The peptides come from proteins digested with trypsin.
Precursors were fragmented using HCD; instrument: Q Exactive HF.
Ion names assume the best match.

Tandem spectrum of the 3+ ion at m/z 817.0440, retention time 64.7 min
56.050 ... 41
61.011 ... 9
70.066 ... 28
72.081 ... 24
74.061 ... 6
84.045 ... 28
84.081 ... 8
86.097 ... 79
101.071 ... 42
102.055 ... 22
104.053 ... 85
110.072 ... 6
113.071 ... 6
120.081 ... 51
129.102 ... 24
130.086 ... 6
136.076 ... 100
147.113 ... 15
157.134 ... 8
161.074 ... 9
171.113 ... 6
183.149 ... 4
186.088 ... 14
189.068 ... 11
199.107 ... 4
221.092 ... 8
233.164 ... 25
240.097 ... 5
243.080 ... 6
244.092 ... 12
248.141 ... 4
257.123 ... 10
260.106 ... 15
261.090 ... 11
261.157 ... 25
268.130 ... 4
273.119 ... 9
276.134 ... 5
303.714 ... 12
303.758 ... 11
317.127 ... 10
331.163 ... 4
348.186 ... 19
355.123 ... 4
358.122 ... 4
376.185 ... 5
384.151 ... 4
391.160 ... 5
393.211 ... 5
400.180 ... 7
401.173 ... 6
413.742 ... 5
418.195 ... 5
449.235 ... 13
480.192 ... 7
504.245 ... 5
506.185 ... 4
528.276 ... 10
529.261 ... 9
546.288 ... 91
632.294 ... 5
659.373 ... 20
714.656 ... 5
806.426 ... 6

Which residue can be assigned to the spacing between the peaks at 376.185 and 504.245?
Observed difference: 128.060. Matching residue: glutamine (Q). Residue mass: 128.059.

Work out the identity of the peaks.
70.066,immonium P
74.061,y1++
84.045,immonium E-H2O
84.081,immonium K-NH3
86.097,immonium L/I
101.071,immonium Q
102.055,immonium E
104.053,immonium M
120.081,immonium F
129.102,y1-H2O+
130.086,y1-NH3+
136.076,immonium Y
147.113,y1+
161.074,internal-GM-CO
171.113,internal-PT-CO
186.088,internal-GQ
189.068,internal-GM
199.107,internal-PT
221.092,internal-YG
233.164,a2+
243.080,internal-ME-H2O
244.092,internal-DQ
248.141,internal-QF-CO
257.123,internal-QQ
260.106,internal-QM
261.090,internal-ME
261.157,b2+
273.119,internal-QSG
276.134,internal-QF
317.127,internal-GQM
331.163,y3-NH3+
348.186,y3+
376.185,b3+
391.160,internal-FDQ
400.180,internal-PTSN
449.235,y4+
480.192,internal-YGMQ
504.245,b4+
528.276,y5-H2O+
529.261,y5-NH3+
546.288,y5+
632.294,b5+
659.373,y6+
806.426,y7+

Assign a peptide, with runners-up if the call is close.
LFDQQSGQMEYGMQFLPTSNK, probability 99%

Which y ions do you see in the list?
y1, y3, y4, y5, y6 and y7.

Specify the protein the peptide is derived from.
Glucan-binding domain (YG repeat) (R53137_KAKDMLNK_00481, A0ABM9MR43), residues 155 to 175.